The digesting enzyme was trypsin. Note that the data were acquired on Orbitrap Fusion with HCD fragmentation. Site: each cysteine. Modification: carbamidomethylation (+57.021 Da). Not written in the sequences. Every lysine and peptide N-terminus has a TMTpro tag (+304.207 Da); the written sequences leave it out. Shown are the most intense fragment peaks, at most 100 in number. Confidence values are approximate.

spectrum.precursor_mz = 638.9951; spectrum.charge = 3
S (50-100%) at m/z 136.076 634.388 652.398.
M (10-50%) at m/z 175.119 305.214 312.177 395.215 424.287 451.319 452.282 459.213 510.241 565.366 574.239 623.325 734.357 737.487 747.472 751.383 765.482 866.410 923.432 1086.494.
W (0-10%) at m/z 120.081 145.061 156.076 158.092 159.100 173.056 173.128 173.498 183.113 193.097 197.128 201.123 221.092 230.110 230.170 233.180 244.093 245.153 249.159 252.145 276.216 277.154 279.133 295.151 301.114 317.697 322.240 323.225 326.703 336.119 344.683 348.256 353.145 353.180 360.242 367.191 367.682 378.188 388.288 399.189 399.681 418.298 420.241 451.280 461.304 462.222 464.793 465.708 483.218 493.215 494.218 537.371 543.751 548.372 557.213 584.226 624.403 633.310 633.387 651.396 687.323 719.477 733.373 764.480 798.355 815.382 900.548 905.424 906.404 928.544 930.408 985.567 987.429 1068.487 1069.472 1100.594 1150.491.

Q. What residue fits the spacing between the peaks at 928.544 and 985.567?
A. Gap of 57.023 observed, consistent with residue mass 57.021 for glycine (G).

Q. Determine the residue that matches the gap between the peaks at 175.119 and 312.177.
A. The gap comes to 137.058. The residue that fits is histidine (H), residue mass 137.059.

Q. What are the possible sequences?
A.
1. FLSLYGDQLDM(+15.99)HR 0.99

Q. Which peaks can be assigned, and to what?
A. imm(Y) = 136.076, b3 = 652.398, b3-H2O = 634.388, b1 = 452.282, b4 = 765.482, b2 = 565.366, y8-CH4SO = 923.432, y3-CH4SO = 395.215, y1 = 175.119, y4-CH4SO = 510.241, y5-CH4SO = 623.325, y6-CH4SO = 751.383, b4-H2O = 747.472, y9-CH4SO = 1086.494, intact tag = 305.214, y4 = 574.239, y2 = 312.177, a4 = 737.487, a1 = 424.287, y3 = 459.213, y7-CH4SO = 866.410, a3 = 624.403, y8 = 987.429, y5 = 687.323, y6-NH3 2+ = 399.681, internal YGD = 336.119, imm(F) = 120.081, b7 = 1100.594, y6 = 815.382, y6-NH3 = 798.355, a2 = 537.371, internal DQ = 244.093, internal YG = 221.092, internal LY-CO = 249.159, y2-NH3 = 295.151, internal GDQ = 301.114, y9 = 1150.491, y7 = 930.408, internal GD = 173.056, y1-NH3 = 158.092, b5 = 928.544, b6 = 985.567, internal LS-CO = 173.128, internal LS = 201.123, y8-CH4SO 2+ = 462.222, a5 = 900.548, y8 2+ = 494.218, internal LY = 277.154, internal YG-CO = 193.097, internal GD-CO = 145.061, y7 2+ = 465.708, y3 2+ = 230.110, y4-NH3 = 557.213, internal LS-H2O = 183.113, y6-H2O 2+ = 399.189

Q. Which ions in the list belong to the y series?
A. y1, y2, y3, y4, y5, y6, y7, y8 and y9.

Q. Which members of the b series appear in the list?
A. b1, b2, b3, b4, b5, b6 and b7.

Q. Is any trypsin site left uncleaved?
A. Zero.